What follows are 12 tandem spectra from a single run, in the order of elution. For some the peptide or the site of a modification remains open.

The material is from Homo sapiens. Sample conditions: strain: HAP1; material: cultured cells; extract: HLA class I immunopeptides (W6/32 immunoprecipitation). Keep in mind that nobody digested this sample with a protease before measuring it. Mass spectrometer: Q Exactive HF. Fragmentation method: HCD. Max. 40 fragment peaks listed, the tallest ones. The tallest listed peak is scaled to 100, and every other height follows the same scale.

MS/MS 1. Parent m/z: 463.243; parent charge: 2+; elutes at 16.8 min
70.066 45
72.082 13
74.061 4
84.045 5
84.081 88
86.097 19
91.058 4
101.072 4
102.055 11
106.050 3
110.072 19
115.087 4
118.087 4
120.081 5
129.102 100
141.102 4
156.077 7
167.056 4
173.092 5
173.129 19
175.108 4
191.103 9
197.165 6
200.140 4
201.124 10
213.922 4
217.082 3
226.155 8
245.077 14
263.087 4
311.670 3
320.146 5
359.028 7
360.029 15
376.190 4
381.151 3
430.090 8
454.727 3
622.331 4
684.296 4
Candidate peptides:
1) KIENHEGV - likely
Fragment ions:
ion	m/z
y1	118.09
y2	175.11
y6	684.30
b5	622.33
b5++	311.67
b6++	376.19
parent-NH3++	454.73
imm(V)	72.08
imm(E-H2O)	84.05
imm(K-NH3)	84.08
imm(L/I)	86.10
imm(E)	102.06
imm(H)	110.07

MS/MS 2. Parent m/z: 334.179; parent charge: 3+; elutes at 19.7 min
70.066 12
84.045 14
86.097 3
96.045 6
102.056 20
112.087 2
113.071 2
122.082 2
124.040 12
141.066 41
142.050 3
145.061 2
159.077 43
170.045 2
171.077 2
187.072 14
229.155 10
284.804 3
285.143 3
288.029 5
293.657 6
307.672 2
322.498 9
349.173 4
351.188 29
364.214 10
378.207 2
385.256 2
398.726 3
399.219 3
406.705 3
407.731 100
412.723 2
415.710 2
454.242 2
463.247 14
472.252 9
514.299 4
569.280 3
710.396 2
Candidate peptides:
1) GESGRERPL - confident
Modifications: none | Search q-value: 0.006 | Order taken from the database: G4-R5, P8-L9
Fragment ions:
ion	m/z
y2	229.16
y3	385.26
y4	514.30
y6++	364.21
y7++	407.73
y8++	472.25
b2	187.07
y6-NH3	710.40
y7-H2O++	398.73
y7-NH3++	399.22
y8-H2O++	463.25
a2	159.08
int(SG)	145.06
imm(P)	70.07
imm(E-H2O)	84.05
imm(L/I)	86.10
imm(E)	102.06
imm(R-NH3)	112.09

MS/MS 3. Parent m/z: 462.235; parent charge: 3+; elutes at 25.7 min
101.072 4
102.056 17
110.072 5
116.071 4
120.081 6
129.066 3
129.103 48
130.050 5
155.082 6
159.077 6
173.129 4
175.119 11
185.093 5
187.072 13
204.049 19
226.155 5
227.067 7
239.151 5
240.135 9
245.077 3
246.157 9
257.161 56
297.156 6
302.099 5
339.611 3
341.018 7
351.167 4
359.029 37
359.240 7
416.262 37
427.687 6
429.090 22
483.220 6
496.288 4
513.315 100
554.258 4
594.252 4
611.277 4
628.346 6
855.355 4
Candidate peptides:
1) QKENAGEDPGLAR - confident
Modifications: none | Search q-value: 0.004 | Order taken from the database: Q1-K2, E3-E7
Fragment ions:
ion	m/z
y1	175.12
y2	246.16
y3	359.24
y4	416.26
y5	513.32
y6	628.35
b2	257.16
y5-NH3	496.29
b2-H2O	239.15
b2-NH3	240.14
b3-NH3++	185.09
b4-NH3	483.22
b5-NH3	554.26
b6-NH3	611.28
b8-NH3	855.36
b8-H2O++	427.69
a1	101.07
int(AG)	129.07
int(PG)	155.08
int(GE-CO)	159.08
int(GE)	187.07
int(ED-H2O)	227.07
int(ED)	245.08
int(GED)	302.10
imm(E)	102.06

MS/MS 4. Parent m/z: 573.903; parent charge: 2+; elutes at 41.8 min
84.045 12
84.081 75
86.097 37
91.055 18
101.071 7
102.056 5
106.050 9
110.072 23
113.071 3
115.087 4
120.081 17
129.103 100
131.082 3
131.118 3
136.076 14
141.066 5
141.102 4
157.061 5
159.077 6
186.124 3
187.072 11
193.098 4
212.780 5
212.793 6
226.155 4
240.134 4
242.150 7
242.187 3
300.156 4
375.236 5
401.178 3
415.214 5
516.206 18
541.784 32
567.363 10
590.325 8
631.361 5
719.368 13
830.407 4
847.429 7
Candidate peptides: unidentified

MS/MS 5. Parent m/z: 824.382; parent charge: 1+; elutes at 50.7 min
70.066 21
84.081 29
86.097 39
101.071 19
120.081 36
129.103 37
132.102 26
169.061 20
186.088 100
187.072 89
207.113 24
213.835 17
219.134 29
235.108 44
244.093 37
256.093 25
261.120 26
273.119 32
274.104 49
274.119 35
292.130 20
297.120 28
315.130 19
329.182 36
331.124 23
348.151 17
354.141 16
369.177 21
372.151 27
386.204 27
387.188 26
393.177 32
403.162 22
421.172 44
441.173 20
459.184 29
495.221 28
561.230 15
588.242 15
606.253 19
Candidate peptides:
1) FSGEGQSL - probable
Modifications: none | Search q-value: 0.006 | Order taken from the database: F1-S2, G5-Q6
Fragment ions:
ion	m/z
y1	132.10
y2	219.13
b2	235.11
b3	292.13
b4	421.17
b6	606.25
y3-H2O	329.18
y4-H2O	386.20
y4-NH3	387.19
b4-H2O	403.16
b6-H2O	588.24
a2	207.11
a4	393.18
int(GEG)	244.09
int(SGE-H2O)	256.09
int(GQS)	273.12
int(SGE)	274.10
int(EGQ-H2O)	297.12
int(EGQ)	315.13
int(SGEG)	331.12
int(GEGQ)	372.15
imm(L/I)	86.10
imm(Q)	101.07
imm(F)	120.08

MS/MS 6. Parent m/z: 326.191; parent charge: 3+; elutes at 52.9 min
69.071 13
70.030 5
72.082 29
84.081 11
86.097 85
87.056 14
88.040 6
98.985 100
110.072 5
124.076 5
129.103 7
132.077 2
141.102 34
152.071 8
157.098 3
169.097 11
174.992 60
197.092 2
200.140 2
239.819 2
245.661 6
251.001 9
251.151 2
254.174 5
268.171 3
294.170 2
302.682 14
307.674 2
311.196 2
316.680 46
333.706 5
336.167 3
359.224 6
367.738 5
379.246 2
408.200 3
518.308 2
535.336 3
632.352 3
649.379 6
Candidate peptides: none found

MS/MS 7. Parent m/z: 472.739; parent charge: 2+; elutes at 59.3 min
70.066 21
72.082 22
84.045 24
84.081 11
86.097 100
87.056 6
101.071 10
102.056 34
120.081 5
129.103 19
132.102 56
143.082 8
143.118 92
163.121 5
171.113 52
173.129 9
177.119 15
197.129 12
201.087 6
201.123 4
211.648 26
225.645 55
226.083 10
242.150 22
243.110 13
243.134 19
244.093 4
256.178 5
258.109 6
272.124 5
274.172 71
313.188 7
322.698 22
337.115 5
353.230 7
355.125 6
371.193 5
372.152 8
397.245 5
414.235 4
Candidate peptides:
1) GLAAENQEL - likely
Fragment ions:
ion	m/z
y1	132.10
b2	171.11
b3	242.15
b4	313.19
y2-H2O	243.13
y3-H2O	371.19
a2	143.12
int(AA)	143.08
int(AE)	201.09
int(EN-H2O)	226.08
int(NQ)	243.11
int(EN)	244.09
int(QE)	258.11
int(AAE)	272.12
int(ENQ)	372.15
imm(E-H2O)	84.05
imm(L/I)	86.10
imm(N)	87.06
imm(Q)	101.07
imm(E)	102.06

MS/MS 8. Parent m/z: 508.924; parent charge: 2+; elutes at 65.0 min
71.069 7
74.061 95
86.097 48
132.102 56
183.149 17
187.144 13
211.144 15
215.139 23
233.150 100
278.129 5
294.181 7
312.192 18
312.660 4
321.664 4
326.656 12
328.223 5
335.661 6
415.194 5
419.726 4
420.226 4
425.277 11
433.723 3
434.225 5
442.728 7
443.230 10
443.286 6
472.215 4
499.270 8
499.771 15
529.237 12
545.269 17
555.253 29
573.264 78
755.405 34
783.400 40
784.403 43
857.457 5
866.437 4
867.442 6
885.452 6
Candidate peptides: none found
Several fragments fit a peptide of similar m/z: REEGTPLTL [z=2] - y1 132.10, y2 233.15, b3 415.19, y4 443.29, b4 472.22, b5 573.26, b7 783.40

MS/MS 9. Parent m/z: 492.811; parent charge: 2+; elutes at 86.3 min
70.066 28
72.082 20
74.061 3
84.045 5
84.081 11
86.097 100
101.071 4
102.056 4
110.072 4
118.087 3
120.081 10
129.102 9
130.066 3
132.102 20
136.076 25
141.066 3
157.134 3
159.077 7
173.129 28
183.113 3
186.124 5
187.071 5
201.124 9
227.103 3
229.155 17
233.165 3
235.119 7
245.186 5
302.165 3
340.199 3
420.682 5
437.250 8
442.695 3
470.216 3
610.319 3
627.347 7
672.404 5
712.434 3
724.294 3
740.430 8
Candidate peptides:
1) KLAEANLLL - likely
2) TQLGNLLIL - unlikely
Fragment ions, taking the likeliest candidate:
ion	m/z
y1	132.10
y2	245.19
b6	627.35
b7	740.43
b6-NH3	610.32
a7	712.43
imm(E-H2O)	84.05
imm(K-NH3)	84.08
imm(L/I)	86.10
imm(E)	102.06

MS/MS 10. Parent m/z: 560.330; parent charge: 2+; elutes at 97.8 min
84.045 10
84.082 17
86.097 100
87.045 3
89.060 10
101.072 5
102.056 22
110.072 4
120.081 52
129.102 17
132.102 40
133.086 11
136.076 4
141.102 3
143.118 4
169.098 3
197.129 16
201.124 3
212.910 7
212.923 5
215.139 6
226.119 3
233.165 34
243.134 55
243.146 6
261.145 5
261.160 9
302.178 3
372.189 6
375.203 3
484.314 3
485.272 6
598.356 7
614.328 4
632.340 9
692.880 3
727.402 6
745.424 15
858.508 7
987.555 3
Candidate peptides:
1) ELKNFLKDL - likely
2) GKGELFLVAVS - unlikely
Fragment ions, taking the likeliest candidate:
ion	m/z
y1	132.10
b2	243.13
b4	485.27
b5	632.34
b6	745.42
b5-H2O	614.33
a1	102.06
a2	215.14
int(FL-CO)	233.17
int(KN)	243.15
int(FL)	261.16
int(NFL)	375.20
imm(E-H2O)	84.05
imm(K-NH3)	84.08
imm(L/I)	86.10
imm(F)	120.08

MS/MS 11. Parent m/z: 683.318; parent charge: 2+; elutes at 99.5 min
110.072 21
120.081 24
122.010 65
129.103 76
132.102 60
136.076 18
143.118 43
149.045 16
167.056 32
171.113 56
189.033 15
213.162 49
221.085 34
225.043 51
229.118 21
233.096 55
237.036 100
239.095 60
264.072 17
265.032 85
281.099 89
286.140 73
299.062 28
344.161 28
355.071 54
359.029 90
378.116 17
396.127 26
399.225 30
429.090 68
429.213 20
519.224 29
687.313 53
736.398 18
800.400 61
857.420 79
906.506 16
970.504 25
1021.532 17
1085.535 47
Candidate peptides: no confident match

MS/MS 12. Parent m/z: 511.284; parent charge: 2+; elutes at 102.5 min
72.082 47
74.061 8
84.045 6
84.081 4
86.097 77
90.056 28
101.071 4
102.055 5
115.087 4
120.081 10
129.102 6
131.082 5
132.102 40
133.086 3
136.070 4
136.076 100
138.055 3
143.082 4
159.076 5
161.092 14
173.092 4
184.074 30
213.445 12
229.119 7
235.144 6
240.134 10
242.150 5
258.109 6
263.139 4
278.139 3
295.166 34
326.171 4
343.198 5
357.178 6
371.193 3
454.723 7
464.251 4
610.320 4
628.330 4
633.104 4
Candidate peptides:
1) GTVEQIVYL - likely
Fragment ions:
ion	m/z
y1	132.10
y2	295.17
b2	159.08
b6	628.33
b3-H2O	240.13
b6-H2O	610.32
a2	131.08
int(VE)	229.12
int(VY-CO)	235.14
int(QI)	242.15
int(EQ)	258.11
int(VY)	263.14
int(VEQ)	357.18
int(EQI)	371.19
imm(V)	72.08
imm(T)	74.06
imm(E-H2O)	84.05
imm(L/I)	86.10
imm(Q)	101.07
imm(E)	102.06
imm(Y)	136.08